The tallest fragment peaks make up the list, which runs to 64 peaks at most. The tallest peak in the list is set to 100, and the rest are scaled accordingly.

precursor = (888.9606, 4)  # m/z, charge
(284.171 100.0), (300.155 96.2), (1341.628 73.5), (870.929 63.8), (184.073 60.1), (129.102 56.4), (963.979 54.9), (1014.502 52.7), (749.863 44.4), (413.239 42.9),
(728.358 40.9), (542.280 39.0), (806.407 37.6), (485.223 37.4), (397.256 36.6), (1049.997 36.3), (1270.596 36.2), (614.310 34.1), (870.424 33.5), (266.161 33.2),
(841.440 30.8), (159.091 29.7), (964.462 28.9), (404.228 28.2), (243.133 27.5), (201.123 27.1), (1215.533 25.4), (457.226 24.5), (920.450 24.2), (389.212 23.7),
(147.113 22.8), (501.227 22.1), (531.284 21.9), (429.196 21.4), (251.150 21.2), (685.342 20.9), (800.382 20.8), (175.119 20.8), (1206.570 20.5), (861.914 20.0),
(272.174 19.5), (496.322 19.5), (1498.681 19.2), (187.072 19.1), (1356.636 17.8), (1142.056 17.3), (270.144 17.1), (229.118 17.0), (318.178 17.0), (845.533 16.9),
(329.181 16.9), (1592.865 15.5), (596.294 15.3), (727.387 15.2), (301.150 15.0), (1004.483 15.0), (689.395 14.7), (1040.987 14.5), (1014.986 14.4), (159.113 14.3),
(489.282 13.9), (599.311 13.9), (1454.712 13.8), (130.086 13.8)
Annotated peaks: {"y1-H2O+": 129.102, "y1-NH3+": 130.086, "y1+": 147.113, "W immonium": 159.091, "b2+": 187.072, "int DI-CO": 201.123, "int DI": 229.118, "int LE": 243.133, "int LH": 251.150, "y2-H2O+": 266.161, "y2+": 284.171, "b3+": 300.155, "int GDK": 301.150, "int KEA": 329.181, "y3+": 397.256, "b4+": 413.239, "int ELGE": 429.196, "y4+": 496.322, "b5+": 542.280, "b6+": 728.358, "y12++": 749.863, "y13++": 806.407, "b7+": 841.440, "y14-H2O++": 861.914, "y14++": 870.929, "y16++": 963.979, "y17++": 1014.502}
Match: ADILEWIGDKEAIATSVELGEDWERTEVLHK
Reliability: 99%
Modified residues: none | Formula: C158H246N40O53 | Monoisotopic mass: 3551.7784 Da | Error: +9.8 ppm | Matched intensity: 53% | Protein match: Spectrin alpha chain, erythrocytic 1 (SPTA1, P02549) | Organism: Homo sapiens | Observed mass: 3551.813 Da | Stretches of unproven order: A1-D2, G8-A14, S16-V17, G20-E27

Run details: This sample is of Homo sapiens origin. Sample details: clinical group: histologically normal; time: fetal; material: liver; extract: basic reversed-phase peptide fractionation; method: basic reversed-phase fractionation, LTQ Orbitrap Elite; fraction: 34. Fragmentation mode: HCD.